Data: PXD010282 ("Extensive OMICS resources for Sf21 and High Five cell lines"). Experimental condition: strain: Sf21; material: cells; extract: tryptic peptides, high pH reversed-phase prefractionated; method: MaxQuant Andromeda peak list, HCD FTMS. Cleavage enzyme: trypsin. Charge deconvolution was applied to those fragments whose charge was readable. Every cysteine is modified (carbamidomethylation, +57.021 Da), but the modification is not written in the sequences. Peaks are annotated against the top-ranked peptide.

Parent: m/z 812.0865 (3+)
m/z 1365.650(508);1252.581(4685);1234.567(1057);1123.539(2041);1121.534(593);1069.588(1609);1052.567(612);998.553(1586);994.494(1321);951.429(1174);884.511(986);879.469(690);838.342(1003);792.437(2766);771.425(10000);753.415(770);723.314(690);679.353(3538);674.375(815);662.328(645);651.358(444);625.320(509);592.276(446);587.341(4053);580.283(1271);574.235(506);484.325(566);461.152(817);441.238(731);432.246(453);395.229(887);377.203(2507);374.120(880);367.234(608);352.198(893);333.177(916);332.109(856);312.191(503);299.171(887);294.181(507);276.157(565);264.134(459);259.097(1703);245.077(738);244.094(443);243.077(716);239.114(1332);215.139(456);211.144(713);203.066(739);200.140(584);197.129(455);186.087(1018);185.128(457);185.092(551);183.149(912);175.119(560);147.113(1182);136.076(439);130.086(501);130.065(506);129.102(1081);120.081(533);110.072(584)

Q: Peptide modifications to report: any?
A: Nope.

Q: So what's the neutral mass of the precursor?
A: The expression (m/z − 1.00728) × 3 evaluates to 2433.238 Da.

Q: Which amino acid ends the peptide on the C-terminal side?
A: Lysine (K).

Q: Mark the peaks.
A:
  147.11 y1 +K
  276.16 y2 +E
  377.20 y3 +T
  587.34 y5 +PI
  674.38 y6 +S
  771.43 y7 +P
  884.51 y8 +L
  998.55 y9 +N
  1069.59 y10 +A
  239.11 b2 +TH
  352.20 b3 +L
  580.28 b5 +NN
  679.35 b6 +V
  792.44 b7 +L
  879.47 b8 +S
  994.49 b9 +D
  1123.54 b10 +E
  1252.58 b11 +E
  129.10 y1-H2O
  130.09 y1-NH3
  753.42 y7-H2O
  1052.57 y10-NH3
  662.33 b6-NH3
  1234.57 b11-H2O
  651.36 a6
  183.15 int(LP-CO)
  185.09 int(PS)
  185.13 int(IA)
  186.09 int(AN)
  197.13 int(IT-H2O)
  203.07 int(SD)
  211.14 int(LP)
  215.14 int(IT)
  245.08 int(DE)
  294.18 int(PIT-H2O)
  299.17 int(IAN)
  312.19 int(PIT)
  332.11 int(SDE)
  374.12 int(DEE)
  395.23 int(LPSP)
  441.24 int(PITE)
  461.15 int(SDEE)
  625.32 int(PSPITE)
  110.07 H immonium

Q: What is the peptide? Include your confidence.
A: THLNNVLSDEEIANLPSPITEK [99%]

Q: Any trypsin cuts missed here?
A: Missed cleavages: none.